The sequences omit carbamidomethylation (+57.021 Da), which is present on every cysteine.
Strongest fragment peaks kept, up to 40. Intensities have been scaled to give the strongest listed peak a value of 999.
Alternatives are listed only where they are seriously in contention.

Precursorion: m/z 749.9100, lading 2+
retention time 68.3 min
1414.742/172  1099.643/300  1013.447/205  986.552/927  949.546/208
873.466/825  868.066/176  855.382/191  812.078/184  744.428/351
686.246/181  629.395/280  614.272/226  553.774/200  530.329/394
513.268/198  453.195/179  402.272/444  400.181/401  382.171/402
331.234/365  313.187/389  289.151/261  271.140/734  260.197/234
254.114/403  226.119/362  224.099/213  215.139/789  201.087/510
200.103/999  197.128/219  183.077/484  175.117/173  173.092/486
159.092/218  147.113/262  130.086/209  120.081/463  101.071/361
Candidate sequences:
#1 EAAQLLEDVQAALK - confident
Mods: none; Chemical formula: C65H111N17O23; Matched intensity: 68%; Protein: Cysteine--tRNA ligase, cytoplasmic (CARS1, P49589); Taxon: Homo sapiens; Stretches of unproven order: E1-A2, A3-Q4
Assigned peaks:
101.071 → Imm-Q
130.086 → y(1)-NH3
147.113 → y(1)
173.092 → a(2)
183.077 → b(2)-H2O
200.103 → AQ internal
201.087 → b(2)
254.114 → b(3)-H2O
260.197 → y(2)
271.140 → AAQ internal
313.187 → AQL internal
331.234 → y(3)
382.171 → b(4)-H2O
400.181 → b(4)
402.272 → y(4)
513.268 → b(5)
530.329 → y(5)
629.395 → y(6)
744.428 → y(7)
873.466 → y(8)
986.552 → y(9)
1099.643 → y(10)

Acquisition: The sample is from Homo sapiens. Dissociation method: HCD.